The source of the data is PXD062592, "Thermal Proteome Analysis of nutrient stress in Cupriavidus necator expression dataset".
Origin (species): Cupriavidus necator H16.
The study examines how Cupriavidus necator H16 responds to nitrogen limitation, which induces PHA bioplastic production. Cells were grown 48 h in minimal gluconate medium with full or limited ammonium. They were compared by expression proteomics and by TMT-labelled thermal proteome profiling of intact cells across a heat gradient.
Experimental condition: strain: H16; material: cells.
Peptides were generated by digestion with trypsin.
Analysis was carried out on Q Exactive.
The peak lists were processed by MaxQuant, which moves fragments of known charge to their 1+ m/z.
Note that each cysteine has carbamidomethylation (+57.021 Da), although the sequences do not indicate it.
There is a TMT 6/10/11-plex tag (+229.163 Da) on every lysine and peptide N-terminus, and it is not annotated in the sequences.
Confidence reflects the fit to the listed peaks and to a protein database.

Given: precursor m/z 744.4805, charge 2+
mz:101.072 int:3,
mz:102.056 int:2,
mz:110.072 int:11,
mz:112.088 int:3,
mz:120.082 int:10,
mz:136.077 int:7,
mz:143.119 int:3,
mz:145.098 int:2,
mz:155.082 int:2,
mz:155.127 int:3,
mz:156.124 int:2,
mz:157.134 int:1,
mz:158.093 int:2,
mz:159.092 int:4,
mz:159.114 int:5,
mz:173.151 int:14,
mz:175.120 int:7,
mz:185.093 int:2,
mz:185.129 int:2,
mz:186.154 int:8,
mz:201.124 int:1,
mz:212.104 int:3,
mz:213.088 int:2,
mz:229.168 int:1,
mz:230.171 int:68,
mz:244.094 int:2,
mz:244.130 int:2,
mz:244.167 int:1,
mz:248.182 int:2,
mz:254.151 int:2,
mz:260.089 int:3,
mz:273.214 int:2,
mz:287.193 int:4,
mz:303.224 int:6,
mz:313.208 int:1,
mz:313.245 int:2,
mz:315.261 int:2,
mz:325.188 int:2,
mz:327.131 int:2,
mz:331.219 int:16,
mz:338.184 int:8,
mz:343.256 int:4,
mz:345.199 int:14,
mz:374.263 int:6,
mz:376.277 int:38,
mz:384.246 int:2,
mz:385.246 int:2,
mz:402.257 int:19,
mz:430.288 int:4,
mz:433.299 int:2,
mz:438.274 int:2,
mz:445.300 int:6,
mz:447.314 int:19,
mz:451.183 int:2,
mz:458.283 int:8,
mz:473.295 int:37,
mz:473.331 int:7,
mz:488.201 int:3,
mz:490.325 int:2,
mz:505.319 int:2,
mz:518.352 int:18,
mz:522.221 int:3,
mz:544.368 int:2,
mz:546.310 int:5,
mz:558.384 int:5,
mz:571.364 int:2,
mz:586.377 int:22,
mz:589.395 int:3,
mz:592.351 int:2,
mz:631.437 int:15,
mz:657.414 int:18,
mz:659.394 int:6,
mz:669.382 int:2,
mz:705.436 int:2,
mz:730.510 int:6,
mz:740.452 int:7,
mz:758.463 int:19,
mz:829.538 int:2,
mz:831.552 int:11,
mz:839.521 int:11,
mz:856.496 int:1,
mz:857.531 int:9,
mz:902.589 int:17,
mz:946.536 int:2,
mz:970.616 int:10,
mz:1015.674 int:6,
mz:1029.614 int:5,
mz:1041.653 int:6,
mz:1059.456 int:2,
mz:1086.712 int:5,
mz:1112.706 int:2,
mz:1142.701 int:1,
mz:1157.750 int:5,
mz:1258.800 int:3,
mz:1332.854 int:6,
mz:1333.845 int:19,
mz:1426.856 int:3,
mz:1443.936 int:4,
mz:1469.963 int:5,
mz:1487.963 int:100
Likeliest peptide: TAAIATVLAAK (confidence 99%)
Monoisotopic mass: 1486.9489 Da; Precursor error: -1.6 ppm; Source protein: Elongation factor Tu (tuf1, Q0K5Z9); Residues the ladder does not order: none
Annotated peaks:
y1: 376.277
y2: 447.314
y3: 518.352
y4: 631.437
y5: 730.510
y6: 831.552
y7: 902.589
y8: 1015.674
y9: 1086.712
y10: 1157.750
b1: 331.219
b2: 402.257
b3: 473.295
b4: 586.377
b5: 657.414
b6: 758.463
b7: 857.531
b8: 970.616
b9: 1041.653
y2-NH3: 430.288
b2-H2O: 384.246
b6-H2O: 740.452
b7-H2O: 839.521
a1: 303.224
a2: 374.263
a3: 445.300
a4: 558.384
a7: 829.538
precursor: 1487.963
int. AI-CO: 157.134
int. AI: 185.129
int. TV: 201.124
int. IATV: 385.246
cleaved tag: 230.171